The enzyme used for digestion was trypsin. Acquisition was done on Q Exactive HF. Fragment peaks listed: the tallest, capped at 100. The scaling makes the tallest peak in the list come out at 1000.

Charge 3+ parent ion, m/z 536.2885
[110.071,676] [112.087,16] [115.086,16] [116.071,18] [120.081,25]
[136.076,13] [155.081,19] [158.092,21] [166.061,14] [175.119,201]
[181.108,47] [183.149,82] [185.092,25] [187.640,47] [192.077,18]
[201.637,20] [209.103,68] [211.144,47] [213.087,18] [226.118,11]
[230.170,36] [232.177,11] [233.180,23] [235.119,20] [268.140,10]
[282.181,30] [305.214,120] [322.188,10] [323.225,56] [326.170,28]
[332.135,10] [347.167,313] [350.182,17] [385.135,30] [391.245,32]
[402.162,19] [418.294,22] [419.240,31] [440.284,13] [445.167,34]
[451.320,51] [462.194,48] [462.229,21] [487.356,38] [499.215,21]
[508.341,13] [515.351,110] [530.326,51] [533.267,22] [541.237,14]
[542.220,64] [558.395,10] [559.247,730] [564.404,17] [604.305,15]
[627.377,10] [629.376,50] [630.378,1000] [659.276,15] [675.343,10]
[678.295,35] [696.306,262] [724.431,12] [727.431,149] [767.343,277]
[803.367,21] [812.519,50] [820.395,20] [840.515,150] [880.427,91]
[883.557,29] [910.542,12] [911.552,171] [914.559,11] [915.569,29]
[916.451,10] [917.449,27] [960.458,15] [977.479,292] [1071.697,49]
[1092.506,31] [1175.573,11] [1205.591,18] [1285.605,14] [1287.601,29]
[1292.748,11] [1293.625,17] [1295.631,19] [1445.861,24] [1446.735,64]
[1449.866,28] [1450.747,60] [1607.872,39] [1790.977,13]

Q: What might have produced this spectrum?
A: (+304.21)-PLDPLAHPDGDR (0.99)

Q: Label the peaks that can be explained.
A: 110.07 imm. H; 112.09 imm. R-17; 158.09 y1-17; 175.12 y1; 181.11 internal-AH-28; 183.15 internal-PL-28; 185.09 internal-DP-28; 209.10 internal-AH; 211.14 internal-PL; 213.09 internal-DP; 235.12 internal-HP; 282.18 internal-PLA; 305.21 intact tag; 322.19 internal-LAH; 326.17 internal-LDP; 347.17 y3; 385.14 internal-PDGD; 419.24 internal-PLAH; 445.17 y4-17; 462.19 y4; 487.36 a2; 515.35 b2; 541.24 y5-18; 542.22 y5-17; 559.25 y5; 630.38 b3; 678.30 y6-18; 696.31 y6; 727.43 b4; 767.34 y7; 812.52 a5; 840.52 b5; 880.43 y8; 883.56 a6; 911.55 b6; 960.46 y9-17; 977.48 y9; 1092.51 y10; 1205.59 y11

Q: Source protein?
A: Family with sequence similarity 185, member A (Fam185a, A0A8I6A565), residues 75 to 86; it is shared, with other genes numbering 1.

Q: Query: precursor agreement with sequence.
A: Error in ppm: +0.1 (calculated m/z 536.2885).

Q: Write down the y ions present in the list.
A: y1, y3, y4, y5, y6, y7, y8, y9, y10 and y11.